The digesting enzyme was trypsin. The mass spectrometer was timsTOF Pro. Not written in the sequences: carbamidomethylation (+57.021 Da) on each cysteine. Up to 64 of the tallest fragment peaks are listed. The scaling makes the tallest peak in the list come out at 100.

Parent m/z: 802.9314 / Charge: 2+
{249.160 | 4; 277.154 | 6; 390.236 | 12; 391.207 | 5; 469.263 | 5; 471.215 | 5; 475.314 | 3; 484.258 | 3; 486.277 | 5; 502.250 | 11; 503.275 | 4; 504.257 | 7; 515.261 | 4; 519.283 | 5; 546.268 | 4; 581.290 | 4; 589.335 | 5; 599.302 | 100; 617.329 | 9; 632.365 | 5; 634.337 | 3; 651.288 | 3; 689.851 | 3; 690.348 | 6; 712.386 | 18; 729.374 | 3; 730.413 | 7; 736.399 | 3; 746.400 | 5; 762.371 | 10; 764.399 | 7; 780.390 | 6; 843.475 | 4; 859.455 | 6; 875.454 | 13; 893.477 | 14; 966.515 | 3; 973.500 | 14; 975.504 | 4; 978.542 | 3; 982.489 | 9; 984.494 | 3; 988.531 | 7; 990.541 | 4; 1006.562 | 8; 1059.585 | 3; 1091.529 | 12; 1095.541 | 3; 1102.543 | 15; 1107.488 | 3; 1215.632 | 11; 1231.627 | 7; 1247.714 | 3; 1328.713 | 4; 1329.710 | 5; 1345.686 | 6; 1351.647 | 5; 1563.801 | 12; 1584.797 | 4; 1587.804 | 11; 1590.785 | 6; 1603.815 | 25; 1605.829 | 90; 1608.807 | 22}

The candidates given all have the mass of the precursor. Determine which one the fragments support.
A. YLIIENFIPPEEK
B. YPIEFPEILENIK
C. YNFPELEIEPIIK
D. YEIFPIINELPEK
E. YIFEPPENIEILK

Chosen: A (YLIIENFIPPEEK). Matches (b and y ions) = 15 for A, 3 for B, 2 for C, 3 for D and 3 for E.

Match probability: 99%
Assigned peaks:
| m/z | ion |
|---|---|
| 599.302 | y(5) |
| 712.386 | y(6) |
| 1102.543 | y(9) |
| 973.500 | y(8) |
| 893.477 | b(7) |
| 390.236 | b(3) |
| 502.250 | y(4) |
| 1215.632 | y(10) |
| 1006.562 | b(8) |
| 859.455 | y(7) |
| 277.154 | b(2) |
| 746.400 | b(6) |
| 632.365 | b(5) |
| 1329.710 | b(11) |
| 249.160 | a(2) |
| 581.290 | y(5)-H2O |
| 1328.713 | y(11) |
| 729.374 | b(6)-NH3 |